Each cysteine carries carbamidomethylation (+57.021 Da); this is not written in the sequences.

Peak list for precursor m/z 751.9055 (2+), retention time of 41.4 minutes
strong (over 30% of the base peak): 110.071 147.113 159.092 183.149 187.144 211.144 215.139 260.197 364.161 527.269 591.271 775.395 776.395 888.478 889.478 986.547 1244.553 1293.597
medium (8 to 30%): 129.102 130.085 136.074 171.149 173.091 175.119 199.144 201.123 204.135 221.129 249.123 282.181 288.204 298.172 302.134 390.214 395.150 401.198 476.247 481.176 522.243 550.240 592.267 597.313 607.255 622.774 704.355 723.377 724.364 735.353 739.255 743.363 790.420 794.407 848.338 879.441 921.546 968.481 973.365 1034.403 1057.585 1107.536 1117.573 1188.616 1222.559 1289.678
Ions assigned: y1 +K at 147.11, y2 +G at 204.14, y5 +GNT at 476.25, y6 +D at 591.27, y7 +I at 704.36, y8 +A at 775.40, y9 +L at 888.48, b2 +TI at 215.14, y1-H2O at 129.10, y1-NH3 at 130.09, b3-H2O at 298.17, a2 at 187.14, int(TAE) at 302.13
Putative peptide: TITAEVLAIDGNTGK - firm
Calculated mass: 1501.7988 Da | Error: -1.6 ppm | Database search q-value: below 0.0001 | Protein's organism: Bos taurus | Observed mass: 1501.796 Da | Order not shown by the fragments: T1-I2, T3-V6, G11-T13

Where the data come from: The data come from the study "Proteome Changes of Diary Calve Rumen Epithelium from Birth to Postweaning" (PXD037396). The specimen is from Bos taurus. The sample: strain: Holstein; material: rumen epithelium. The protein sample was treated with trypsin for digestion. The instrument in this experiment was Q Exactive HF; ions were fragmented by HCD.